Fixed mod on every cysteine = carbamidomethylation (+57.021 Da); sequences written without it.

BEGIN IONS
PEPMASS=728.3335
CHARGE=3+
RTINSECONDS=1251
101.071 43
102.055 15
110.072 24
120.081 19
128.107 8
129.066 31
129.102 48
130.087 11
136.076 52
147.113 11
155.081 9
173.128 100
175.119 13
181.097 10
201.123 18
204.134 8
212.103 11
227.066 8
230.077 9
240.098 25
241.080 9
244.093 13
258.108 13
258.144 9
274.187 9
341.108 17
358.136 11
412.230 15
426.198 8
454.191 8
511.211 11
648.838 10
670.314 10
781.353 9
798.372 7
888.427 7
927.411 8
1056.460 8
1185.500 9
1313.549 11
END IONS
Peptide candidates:
1. TVQDNLGAAGAEEEQEEHQK (very likely)
Modifications: none
Elemental formula: C88H139N27O38
Precursor mass error: +0.6 ppm
Matched intensity: 61%
Peak labels: 147.113 y(1)+; 412.230 y(3)+; 670.314 y(5)+; 798.372 y(6)+; 927.411 y(7)+; 1056.460 y(8)+; 1185.500 y(9)+; 1313.549 y(11)+; 201.123 b(2)+; 129.102 y(1)-H2O+; 130.087 y(1)-NH3+; 258.144 y(2)-NH3+; 781.353 y(6)-NH3+; 426.198 b(4)-H2O+; 173.128 a(2)+; 240.098 int(GAE-H2O); 258.108 int(GAE); 358.136 int(QDN); 101.071 imm(Q); 102.055 imm(E); 110.072 imm(H)

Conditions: Source organism: Homo sapiens. Recorded for this sample: material: peripheral blood mononuclear cells; treatment: untreated control; extract: nuclear proteins; method: Q Exactive LC-MS/MS. The spectra were recorded with HCD fragmentation.